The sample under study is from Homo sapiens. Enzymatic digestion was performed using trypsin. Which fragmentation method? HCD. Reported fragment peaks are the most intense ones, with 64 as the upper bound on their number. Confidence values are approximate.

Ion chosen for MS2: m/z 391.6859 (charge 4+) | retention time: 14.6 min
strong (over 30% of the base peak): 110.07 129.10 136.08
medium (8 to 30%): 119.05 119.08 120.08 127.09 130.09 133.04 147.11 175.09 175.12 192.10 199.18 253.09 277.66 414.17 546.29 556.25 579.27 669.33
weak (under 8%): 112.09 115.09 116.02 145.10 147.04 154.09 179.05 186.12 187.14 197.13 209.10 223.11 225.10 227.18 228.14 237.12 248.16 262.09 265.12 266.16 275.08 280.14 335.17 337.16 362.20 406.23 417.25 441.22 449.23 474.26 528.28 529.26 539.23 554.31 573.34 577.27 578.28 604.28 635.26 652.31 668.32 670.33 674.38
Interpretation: YTC(cam)NVDHKPSNTK (very high)
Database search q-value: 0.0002; Observed mass: 1562.714 Da; Termini: one end was not made by the enzyme; Order not shown by the fragments: Y1-T2, C3-D6
Peak labels: 136.08 = imm Y, 110.07 = imm H, 129.10 = y1-H2O+, 546.29 = y5+, 133.04 = imm C(cam), 147.11 = y1+, 130.09 = y1-NH3+, 674.38 = y6+, 237.12 = a2+, 528.28 = y5-H2O+, 406.23 = y7++, 248.16 = y2+, 362.20 = y3+, 529.26 = y5-NH3+, 265.12 = b2+, 449.23 = y4+